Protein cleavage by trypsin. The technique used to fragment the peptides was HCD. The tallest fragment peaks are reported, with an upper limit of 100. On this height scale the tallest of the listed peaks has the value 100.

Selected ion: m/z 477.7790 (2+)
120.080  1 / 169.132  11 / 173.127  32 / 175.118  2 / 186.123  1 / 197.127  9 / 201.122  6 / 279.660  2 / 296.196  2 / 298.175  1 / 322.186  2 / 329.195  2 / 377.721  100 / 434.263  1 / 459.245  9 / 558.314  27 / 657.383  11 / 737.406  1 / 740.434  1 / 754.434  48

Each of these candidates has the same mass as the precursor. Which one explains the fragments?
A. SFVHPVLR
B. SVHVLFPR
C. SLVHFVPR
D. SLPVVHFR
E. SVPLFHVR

Candidate D.

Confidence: 0.99
Ions assigned:
120.080 imm F
169.132 internal-PV-CO
173.127 a2
175.118 y1
197.127 internal-PV
201.122 b2
279.660 y4++
296.196 internal-PVV
298.175 b3
322.186 y2
329.195 y5++
377.721 y6++
434.263 y7++
459.245 y3
558.314 y4
657.383 y5
737.406 y6-NH3
754.434 y6